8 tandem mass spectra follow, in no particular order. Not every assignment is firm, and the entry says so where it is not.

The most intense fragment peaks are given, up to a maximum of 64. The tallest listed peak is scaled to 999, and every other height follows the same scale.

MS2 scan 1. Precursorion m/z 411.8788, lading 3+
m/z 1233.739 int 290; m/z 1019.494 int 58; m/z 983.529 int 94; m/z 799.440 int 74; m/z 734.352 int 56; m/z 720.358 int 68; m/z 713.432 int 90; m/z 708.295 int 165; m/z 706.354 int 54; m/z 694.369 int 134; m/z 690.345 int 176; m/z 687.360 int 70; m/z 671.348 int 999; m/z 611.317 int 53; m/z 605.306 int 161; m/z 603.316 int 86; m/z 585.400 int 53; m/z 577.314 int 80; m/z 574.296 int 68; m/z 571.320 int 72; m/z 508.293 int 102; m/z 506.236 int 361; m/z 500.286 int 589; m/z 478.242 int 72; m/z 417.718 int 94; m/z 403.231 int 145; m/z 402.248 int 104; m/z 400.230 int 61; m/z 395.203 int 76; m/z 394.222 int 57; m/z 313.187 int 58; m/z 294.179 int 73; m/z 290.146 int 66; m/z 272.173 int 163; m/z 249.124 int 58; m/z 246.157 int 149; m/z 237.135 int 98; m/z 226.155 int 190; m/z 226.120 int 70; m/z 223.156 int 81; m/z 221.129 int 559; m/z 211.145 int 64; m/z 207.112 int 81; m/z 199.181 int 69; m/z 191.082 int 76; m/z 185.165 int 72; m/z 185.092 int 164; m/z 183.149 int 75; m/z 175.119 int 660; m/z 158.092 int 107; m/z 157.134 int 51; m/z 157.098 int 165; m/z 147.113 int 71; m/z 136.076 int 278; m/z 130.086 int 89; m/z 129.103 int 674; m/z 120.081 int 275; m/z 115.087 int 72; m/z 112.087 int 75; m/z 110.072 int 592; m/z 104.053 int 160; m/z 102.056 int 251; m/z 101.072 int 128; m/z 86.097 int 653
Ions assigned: 175.119 (y_1 +R); 290.146 (y_2 +D); 403.231 (y_3 +I); 500.286 (y_4 +P); 506.236 (b_4); 605.306 (b_5 +V); 734.352 (b_6 +E); 158.092 (y_1-NH3); 611.317 (y_5-H2O); 478.242 (a_4); 577.314 (a_5); 706.354 (a_6); 86.097 (Imm-L/I); 102.056 (Imm-E); 112.087 (Imm-R-NH3); 136.076 (Imm-Y)
Top candidate: YRGEVEPIDR - 99%
Elemental formula: C53H84N16O18; Calculated monoisotopic mass: 1232.6149 Da; Explained intensity: 33%; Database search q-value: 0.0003; Precursor neutral mass: 1232.615 Da; Residues the ladder does not order: Y1-E4

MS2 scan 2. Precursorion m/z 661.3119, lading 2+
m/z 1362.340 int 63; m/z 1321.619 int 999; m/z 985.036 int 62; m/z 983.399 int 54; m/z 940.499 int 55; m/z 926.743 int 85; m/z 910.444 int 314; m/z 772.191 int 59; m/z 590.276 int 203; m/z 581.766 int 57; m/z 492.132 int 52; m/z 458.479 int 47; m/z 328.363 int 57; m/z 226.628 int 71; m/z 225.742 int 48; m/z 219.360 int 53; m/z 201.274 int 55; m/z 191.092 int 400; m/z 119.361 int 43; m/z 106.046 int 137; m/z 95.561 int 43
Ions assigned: 910.444 (y_8); 590.276 (y_11++ +PGD); 581.766 (y_11-NH3++); 1321.619 (p)
Top candidate: AAPGDGGAHRPC[Carbamidomethyl]R - 60%
Precursor neutral mass: 1320.609 Da

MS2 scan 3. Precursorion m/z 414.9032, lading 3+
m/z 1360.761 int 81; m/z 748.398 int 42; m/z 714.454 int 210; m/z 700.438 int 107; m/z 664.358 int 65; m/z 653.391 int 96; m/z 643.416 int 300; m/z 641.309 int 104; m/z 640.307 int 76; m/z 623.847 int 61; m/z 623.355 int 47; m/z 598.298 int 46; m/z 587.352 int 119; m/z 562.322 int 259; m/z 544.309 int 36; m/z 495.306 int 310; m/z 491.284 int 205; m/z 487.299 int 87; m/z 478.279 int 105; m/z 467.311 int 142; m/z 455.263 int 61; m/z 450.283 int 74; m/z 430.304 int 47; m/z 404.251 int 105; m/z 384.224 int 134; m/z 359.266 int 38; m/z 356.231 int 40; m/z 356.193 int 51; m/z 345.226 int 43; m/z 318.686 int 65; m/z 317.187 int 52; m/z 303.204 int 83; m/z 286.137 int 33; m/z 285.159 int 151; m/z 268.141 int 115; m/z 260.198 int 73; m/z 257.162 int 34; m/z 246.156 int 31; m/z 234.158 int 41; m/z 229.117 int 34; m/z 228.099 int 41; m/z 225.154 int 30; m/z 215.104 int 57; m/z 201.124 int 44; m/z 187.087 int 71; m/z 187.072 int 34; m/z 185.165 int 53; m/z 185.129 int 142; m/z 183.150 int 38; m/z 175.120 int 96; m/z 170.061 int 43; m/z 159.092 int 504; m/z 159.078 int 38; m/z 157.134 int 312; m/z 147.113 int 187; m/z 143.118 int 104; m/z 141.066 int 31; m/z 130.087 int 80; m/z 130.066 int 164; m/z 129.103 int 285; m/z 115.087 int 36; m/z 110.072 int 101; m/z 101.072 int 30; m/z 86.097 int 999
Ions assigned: 147.113 (y_1 +K); 303.204 (y_3 +GV); 404.251 (y_4 +T); 491.284 (y_5 +S); 562.322 (y_6 +A); 748.398 (y_7 +W); 495.306 (b_4); 129.103 (y_1-H2O); 130.087 (y_1-NH3); 544.309 (y_6-H2O); 268.141 (b_2-NH3); 478.279 (b_4-NH3); 664.358 (b_5-NH3); 101.072 (a_1); 467.311 (a_4); 141.066 (int(AS-H2O)); 159.078 (int(AS)); 86.097 (Imm-L/I); 159.092 (Imm-W)
Top candidate: QRPLWASTGVK - 99%
Elemental formula: C56H91N17O15; Calculated monoisotopic mass: 1241.6881 Da; Explained intensity: 49%; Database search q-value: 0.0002; Precursor neutral mass: 1241.688 Da; Residues the ladder does not order: Q1-L4, G9-V10

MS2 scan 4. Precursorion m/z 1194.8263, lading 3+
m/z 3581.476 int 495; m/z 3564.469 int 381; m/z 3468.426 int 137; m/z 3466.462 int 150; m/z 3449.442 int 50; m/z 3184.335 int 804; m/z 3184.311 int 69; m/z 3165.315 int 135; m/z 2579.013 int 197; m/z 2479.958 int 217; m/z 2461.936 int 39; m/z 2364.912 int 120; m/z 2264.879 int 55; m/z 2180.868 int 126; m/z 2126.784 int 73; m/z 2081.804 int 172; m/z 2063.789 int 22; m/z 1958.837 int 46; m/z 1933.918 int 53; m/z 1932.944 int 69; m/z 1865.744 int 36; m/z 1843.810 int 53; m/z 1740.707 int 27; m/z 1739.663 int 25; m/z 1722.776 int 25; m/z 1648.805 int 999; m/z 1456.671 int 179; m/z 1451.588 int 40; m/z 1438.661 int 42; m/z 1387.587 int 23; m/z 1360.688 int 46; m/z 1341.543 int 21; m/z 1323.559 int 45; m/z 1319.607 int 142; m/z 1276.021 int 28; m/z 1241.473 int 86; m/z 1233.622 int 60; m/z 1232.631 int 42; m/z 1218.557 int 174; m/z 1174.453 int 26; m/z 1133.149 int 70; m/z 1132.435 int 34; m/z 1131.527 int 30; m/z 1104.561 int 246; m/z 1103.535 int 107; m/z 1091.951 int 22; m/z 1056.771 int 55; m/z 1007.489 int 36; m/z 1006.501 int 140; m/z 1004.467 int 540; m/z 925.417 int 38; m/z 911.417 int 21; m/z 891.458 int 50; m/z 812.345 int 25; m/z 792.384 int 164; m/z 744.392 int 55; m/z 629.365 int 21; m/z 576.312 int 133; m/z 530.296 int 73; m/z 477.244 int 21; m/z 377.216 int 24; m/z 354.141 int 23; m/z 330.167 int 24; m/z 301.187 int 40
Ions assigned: 477.244 (y_5); 576.312 (y_6 +V); 792.384 (y_8 +TD); 1004.467 (y_10 +PD); 1103.535 (y_11 +V); 1218.557 (y_12 +D); 1319.607 (y_13 +T); 1456.671 (y_14 +H); 1843.810 (y_17 +EEE); 1958.837 (y_18 +D); 3184.311 (y_29); 1323.559 (b_12); 1739.663 (b_16); 2126.784 (b_19 +EEE); 1132.435 (b_20++ +H); 2364.912 (b_21 +T); 2479.958 (b_22 +D); 2579.013 (b_23 +V); 1438.661 (y_14-H2O); 3449.442 (y_32-H2O); 1174.453 (b_21-NH3++); 2461.936 (b_22-H2O); 354.141 (int(HTD))
Top candidate: DAPDPWEGRSPDEGDDEEEHTDVPDTDVSGTGR - 90%
Elemental formula: C145H212N42O65; Calculated monoisotopic mass: 3581.4575 Da; Explained intensity: 33%; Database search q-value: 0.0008; Precursor neutral mass: 3581.457 Da; Residues the ladder does not order: D1-D4, P5-D12, E13-D15, P24-D25, T26-D27, S29-R33

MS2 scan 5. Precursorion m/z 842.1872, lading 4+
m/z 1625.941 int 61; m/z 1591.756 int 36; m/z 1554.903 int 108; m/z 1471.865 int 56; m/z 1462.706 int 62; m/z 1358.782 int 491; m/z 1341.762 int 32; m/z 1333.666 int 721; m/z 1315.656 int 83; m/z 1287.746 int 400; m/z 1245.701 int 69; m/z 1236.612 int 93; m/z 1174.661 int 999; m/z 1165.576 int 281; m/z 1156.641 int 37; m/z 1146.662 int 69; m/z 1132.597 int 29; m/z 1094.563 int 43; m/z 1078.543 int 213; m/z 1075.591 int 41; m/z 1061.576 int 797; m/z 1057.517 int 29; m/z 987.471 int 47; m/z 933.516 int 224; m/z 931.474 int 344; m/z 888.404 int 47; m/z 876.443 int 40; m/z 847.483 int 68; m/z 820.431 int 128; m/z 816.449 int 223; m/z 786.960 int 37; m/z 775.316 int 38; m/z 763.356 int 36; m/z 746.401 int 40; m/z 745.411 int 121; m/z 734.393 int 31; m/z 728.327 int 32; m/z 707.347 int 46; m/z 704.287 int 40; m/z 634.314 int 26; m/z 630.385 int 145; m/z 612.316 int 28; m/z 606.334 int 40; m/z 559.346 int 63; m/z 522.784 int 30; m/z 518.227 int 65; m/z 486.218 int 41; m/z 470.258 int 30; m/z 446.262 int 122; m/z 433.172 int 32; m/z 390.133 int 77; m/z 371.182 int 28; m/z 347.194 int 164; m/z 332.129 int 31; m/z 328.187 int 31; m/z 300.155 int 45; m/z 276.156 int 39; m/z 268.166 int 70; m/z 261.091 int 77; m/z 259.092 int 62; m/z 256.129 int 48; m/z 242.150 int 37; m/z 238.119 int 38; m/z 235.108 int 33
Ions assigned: 276.156 (y_2 +EK); 347.194 (y_3 +A); 446.262 (y_4 +V); 559.346 (y_5 +L); 630.385 (y_6 +A); 745.411 (y_7 +D); 816.449 (y_8 +A); 931.474 (y_9 +D); 1078.543 (y_10 +F); 1165.576 (y_11 +S); 1236.612 (y_12 +A); 1333.666 (y_13 +P); 1462.706 (y_14 +E); 1591.756 (y_15 +E); 328.187 (b_3 +DVI); 707.347 (b_6 +QNH); 820.431 (b_7 +L); 933.516 (b_8 +L); 1061.576 (b_9 +Q); 1174.661 (b_10 +L); 1287.746 (b_11 +L); 1358.782 (b_12 +A); 1471.865 (b_13 +L); 786.960 (b_14++ +T); 1315.656 (y_13-H2O); 1156.641 (b_10-H2O); 1341.762 (b_12-NH3); 1554.903 (b_14-H2O); 1625.941 (b_15-H2O); 1146.662 (a_10); 235.108 (int(SF)); 238.119 (int(PAS-H2O)); 242.150 (int(IQ)); 256.129 (int(PAS)); 259.092 (int(EE)); 261.091 (int(ME)); 300.155 (int(DAL)); 332.129 (int(AME)); 390.133 (int(MEE)); 518.227 (int(PASFD))
Top candidate: DVIQNHLLQLLALTAMEEPASFDADALVAEK - 99%
Elemental formula: C149H241N37O49S; Calculated monoisotopic mass: 3364.7225 Da; Explained intensity: 88%; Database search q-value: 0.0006; Precursor neutral mass: 3364.720 Da; Residues the ladder does not order: D1-I3, Q4-H6, A15-M16, E30-K31

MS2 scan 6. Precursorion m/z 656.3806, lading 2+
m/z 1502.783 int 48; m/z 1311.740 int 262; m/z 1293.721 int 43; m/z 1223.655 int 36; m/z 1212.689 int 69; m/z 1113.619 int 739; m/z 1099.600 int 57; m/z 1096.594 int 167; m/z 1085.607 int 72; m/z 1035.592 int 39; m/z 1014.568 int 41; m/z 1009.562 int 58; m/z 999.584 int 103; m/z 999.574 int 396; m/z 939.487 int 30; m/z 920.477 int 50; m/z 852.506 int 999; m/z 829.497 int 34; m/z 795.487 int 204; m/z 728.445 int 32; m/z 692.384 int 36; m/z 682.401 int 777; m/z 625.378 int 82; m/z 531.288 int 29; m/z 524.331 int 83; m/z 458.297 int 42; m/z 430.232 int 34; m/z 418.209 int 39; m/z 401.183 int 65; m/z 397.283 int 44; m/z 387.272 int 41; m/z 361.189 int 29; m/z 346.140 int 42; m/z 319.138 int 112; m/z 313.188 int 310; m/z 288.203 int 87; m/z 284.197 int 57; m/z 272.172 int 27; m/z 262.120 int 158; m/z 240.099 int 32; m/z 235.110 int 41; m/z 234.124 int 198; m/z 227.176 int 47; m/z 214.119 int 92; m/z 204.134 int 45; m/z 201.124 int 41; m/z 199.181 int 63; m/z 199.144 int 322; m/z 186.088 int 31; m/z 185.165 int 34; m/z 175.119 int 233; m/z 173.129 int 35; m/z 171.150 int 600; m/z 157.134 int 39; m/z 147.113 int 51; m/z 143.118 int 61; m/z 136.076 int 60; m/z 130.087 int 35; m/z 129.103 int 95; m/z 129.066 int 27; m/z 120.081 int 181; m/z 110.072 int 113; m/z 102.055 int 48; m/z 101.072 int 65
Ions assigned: 175.119 (y_1 +R); 288.203 (y_2 +L); 387.272 (y_3 +V); 524.331 (y_4 +H); 625.378 (y_5 +T); 682.401 (y_6 +G); 795.487 (y_7 +I); 852.506 (y_8 +G); 999.574 (y_9 +F); 1113.619 (y_10 +N); 1212.689 (y_11 +V); 199.144 (b_2 +VV); 313.188 (b_3 +N); 1096.594 (y_10-NH3); 171.150 (a_2); 214.119 (int(VN)); 234.124 (int(NF-CO)); 262.120 (int(NF)); 319.138 (int(NFG)); 361.189 (int(VNF)); 418.209 (int(VNFG)); 110.072 (Imm-H); 120.081 (Imm-F)
Top candidate: VVNFGIGTHVLR - 99%
Elemental formula: C60H98N18O15; Calculated monoisotopic mass: 1310.7459 Da; Explained intensity: 74%; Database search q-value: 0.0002; Precursor neutral mass: 1310.747 Da; Residues the ladder does not order: none

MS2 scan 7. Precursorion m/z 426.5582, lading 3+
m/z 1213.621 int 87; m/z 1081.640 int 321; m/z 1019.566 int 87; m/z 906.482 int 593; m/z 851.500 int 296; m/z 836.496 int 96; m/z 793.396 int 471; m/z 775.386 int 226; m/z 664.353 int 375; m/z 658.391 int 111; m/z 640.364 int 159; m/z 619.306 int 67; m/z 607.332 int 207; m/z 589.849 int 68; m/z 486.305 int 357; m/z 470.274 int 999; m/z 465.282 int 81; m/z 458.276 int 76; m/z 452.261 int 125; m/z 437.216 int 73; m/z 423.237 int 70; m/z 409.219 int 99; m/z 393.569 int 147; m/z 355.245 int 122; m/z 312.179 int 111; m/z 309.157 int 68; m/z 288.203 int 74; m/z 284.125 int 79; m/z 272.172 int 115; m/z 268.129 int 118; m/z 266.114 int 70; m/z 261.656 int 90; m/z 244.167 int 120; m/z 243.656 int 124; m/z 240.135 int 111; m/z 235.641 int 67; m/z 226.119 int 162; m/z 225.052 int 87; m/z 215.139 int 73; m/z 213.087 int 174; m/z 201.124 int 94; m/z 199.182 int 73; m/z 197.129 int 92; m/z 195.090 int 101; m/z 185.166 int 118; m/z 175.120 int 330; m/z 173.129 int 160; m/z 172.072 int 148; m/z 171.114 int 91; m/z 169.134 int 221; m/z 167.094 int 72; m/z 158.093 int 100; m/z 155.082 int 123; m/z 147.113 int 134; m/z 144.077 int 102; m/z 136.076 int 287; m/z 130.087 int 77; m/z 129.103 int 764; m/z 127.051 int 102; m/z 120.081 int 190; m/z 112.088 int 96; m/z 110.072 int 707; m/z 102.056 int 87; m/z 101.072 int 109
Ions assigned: 175.120 (y_1 +R); 272.172 (y_2 +P); 470.274 (y_4 +PT); 235.641 (y_4++); 607.332 (y_5 +H); 664.353 (y_6 +G); 793.396 (y_7 +E); 906.482 (y_8 +L); 1019.566 (y_9 +L); 172.072 (b_2 +NG); 158.093 (y_1-NH3); 452.261 (y_4-H2O); 775.386 (y_7-H2O); 144.077 (a_2); 167.094 (int(GH-CO)); 173.129 (int(SL-CO)); 195.090 (int(GH)); 201.124 (int(SL)); 437.216 (int(LEGH)); 102.056 (Imm-E); 110.072 (Imm-H); 112.088 (Imm-R-NH3)
Top candidate: NGSLLEGHPTPR - 99%
Elemental formula: C54H88N18O18; Calculated monoisotopic mass: 1276.6524 Da; Explained intensity: 47%; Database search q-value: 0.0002; Precursor neutral mass: 1276.653 Da; Residues the ladder does not order: N1-G2, P9-T10

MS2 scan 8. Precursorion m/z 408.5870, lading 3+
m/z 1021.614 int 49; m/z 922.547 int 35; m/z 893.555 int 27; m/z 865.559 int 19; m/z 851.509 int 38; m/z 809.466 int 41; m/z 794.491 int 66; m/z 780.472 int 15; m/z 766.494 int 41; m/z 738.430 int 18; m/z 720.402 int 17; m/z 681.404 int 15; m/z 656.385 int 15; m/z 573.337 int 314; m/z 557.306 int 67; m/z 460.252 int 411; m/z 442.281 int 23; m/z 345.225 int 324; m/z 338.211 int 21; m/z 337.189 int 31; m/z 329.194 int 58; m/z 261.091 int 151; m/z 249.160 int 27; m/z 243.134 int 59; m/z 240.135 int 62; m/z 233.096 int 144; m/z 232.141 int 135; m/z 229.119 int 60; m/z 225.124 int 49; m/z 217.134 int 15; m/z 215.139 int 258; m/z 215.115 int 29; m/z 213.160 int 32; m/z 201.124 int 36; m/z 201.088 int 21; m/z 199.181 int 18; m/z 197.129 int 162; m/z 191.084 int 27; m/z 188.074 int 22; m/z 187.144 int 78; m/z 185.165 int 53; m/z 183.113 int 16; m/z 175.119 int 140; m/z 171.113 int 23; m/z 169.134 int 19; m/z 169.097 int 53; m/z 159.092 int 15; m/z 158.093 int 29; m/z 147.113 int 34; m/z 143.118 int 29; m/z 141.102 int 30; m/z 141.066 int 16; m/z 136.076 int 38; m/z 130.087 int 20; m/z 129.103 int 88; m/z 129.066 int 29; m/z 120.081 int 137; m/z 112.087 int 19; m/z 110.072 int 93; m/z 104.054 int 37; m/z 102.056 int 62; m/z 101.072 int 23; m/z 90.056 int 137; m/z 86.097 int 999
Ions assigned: 90.056 (y_1 +A); 681.404 (b_6); 794.491 (b_7 +L); 893.555 (b_8 +V); 1021.614 (b_10 +AG); 766.494 (a_7); 865.559 (a_8); 86.097 (Imm-L/I); 102.056 (Imm-E); 112.087 (Imm-R-NH3)
Top candidate: RKPVAELVAGLA - 90%
Elemental formula: C55H98N16O15; Calculated monoisotopic mass: 1222.7398 Da; Explained intensity: 28%; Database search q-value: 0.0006; Precursor neutral mass: 1222.739 Da; Residues the ladder does not order: R1-E6, A9-G10

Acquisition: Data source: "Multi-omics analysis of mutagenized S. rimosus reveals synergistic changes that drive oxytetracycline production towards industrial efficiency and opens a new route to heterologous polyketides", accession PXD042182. Sample: Streptomyces rimosus subsp. rimosus. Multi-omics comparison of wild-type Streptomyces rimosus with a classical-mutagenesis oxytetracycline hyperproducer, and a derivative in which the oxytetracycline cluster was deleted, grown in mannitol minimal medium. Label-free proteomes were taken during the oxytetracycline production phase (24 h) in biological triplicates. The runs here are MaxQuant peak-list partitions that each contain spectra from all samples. The proteins were cleaved with trypsin. Instrument for these spectra: Q Exactive HF. The peak lists were processed by MaxQuant, which moves fragments of known charge to their 1+ m/z.